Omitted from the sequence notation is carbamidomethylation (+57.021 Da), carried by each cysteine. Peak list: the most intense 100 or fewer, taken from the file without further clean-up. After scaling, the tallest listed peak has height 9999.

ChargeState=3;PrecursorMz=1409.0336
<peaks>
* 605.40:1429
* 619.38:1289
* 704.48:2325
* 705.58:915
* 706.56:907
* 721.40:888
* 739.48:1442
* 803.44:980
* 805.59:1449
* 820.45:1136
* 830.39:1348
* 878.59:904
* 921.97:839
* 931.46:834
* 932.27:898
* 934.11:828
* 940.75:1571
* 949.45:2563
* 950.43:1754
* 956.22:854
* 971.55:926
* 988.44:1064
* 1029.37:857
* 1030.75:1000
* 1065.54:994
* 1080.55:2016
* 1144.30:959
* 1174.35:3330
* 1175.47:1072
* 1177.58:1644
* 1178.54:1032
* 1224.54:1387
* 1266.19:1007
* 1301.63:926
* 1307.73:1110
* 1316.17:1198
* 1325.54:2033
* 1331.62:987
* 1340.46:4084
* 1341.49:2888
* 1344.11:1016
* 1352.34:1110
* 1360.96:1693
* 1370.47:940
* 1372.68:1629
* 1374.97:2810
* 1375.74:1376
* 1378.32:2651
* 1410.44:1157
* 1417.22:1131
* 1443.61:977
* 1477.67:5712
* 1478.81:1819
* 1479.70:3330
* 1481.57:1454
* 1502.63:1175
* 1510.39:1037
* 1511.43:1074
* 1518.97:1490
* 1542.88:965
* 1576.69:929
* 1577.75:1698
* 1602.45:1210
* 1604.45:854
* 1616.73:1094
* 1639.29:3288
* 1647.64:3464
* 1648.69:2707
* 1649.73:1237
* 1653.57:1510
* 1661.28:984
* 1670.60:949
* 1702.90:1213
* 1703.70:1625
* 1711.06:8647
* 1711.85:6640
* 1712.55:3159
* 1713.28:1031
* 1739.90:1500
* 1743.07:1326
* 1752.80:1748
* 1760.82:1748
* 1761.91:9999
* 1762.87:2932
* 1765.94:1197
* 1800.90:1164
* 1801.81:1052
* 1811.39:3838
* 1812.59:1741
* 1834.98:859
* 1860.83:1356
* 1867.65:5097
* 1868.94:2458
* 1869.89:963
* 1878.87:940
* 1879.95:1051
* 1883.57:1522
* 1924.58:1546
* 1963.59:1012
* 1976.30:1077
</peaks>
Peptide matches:
* LKHLIVTPSGCGEQNMIGMTPTVIAVHYLDETEQWEK [0.99]
Matched intensity: 39%
Backbone bonds with an ion: 16 of 36
Source protein: Complement C3 (C3, P01024)
Protein's organism: Homo sapiens
Measured neutral mass: 4224.079 Da
Stretches of unproven order: L1-L4, P8-C11, G12-E13, Q14-M16, G18-V23, L29-D30, T32-K37
Fragment ions: 820.45 y6 | 949.45 y7 | 1177.58 y9 | 1340.46 y10 | 1477.67 y11 | 739.48 y11++ | 1576.69 y12 | 1647.64 y13 | 1760.82 y14 | 1174.35 y20++ | 1417.22 y24++ | 1510.39 y26++ | 1711.06 y30++ | 1867.65 y33++ | 605.40 b5 | 704.48 b6 | 805.59 b7 | 1765.94 b16 | 1878.87 b17 | 1374.97 b26++ | 1639.29 b30++ | 971.55 b9-H2O | 1316.17 b25-H2O++ | 705.58 b6 isotope | 950.43 y7 isotope | 1178.54 y9 isotope | 1341.49 y10 isotope | 1478.81 y11 isotope | 1648.69 y13 isotope | 1879.95 b17 isotope

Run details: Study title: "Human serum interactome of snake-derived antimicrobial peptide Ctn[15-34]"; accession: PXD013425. The sample was obtained from Homo sapiens. The peptides come from proteins digested with trypsin. Acquired on LTQ Orbitrap Velos with CID. Low-resolution MS/MS; allow 0.5 m/z on fragment masses.